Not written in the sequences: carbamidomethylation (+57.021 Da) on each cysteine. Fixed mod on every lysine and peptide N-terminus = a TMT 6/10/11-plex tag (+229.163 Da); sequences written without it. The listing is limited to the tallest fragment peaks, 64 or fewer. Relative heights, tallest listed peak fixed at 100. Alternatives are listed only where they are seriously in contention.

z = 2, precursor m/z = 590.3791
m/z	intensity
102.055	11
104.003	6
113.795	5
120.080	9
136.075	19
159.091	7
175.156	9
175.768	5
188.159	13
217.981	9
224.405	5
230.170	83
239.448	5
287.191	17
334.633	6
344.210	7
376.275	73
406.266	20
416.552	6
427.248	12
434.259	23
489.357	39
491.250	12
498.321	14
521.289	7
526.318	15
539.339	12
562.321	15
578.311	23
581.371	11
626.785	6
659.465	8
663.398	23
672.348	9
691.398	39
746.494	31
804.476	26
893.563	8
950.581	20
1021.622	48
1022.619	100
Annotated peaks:
- y1, 376.275
- y2, 489.357
- y4, 659.465
- y5, 746.494
- y6, 893.563
- b1, 287.191
- b2, 434.259
- b3, 521.289
- b4, 578.311
- b5, 691.398
- b6, 804.476
- a2, 406.266
- a5, 663.398
- p-18(2+), 581.371
- imm. F, 120.080
- tag ion, 230.170
Assignment: GFSGILK
Chance of being right: 0.99
Other contenders: none found
Molecular formula: C50[13C]8H96N10[15N]2O13 | Calculated monoisotopic mass: 1178.7429 Da | Mass error: +0.6 ppm | Matched intensity: 54% | Cleavages seen: 6 of 6 | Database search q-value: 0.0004 | Taxon: Gallus gallus | Measured neutral mass: 1178.744 Da

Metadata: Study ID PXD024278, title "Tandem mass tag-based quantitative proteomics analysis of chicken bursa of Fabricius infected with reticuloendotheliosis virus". Sample origin: Gallus gallus. Conditions of this sample: strain: specific-pathogen-free chicken; material: bursa of Fabricius; fraction: 5. Proteins were subjected to digestion with trypsin. Which instrument and fragmentation? Q Exactive Plus and HCD.